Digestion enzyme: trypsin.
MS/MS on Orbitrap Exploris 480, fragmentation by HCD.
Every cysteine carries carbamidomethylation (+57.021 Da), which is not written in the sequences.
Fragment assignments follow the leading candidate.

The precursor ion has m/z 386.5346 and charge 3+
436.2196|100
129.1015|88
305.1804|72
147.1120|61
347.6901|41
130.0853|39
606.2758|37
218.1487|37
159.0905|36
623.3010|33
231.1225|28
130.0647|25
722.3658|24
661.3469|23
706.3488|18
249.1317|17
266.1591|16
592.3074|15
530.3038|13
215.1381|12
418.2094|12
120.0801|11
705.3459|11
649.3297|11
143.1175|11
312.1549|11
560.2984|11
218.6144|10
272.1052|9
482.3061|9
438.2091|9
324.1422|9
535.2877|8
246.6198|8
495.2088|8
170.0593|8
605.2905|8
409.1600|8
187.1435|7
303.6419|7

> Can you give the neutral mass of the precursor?
Multiplying (m/z − 1.00728) by 3 gives a neutral mass of 1156.582 Da.

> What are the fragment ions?
y1 +K 147.1120
y2 +A 218.1487
y3 +S 305.1804
y4 +M 436.2196
y4^2 218.6144
y5 +V 535.2877
y6 +G 592.3074
y7 +G 649.3297
y8 +G 706.3488
b2 +KH 266.1591
b6 623.3010
b6^2 312.1549
b7 +V 722.3658
y1-H2O 129.1015
y1-NH3 130.0853
y4-H2O 418.2094
y9-NH3^2 438.2091
b2-NH3 249.1317
b4-NH3^2 246.6198
b6-H2O 605.2905
b6-NH3 606.2758
b6-NH3^2 303.6419
b7-NH3 705.3459
int. HW 324.1422
immonium W 159.0905

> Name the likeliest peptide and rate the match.
KHWGGGVMSAK
Conf.: 0.99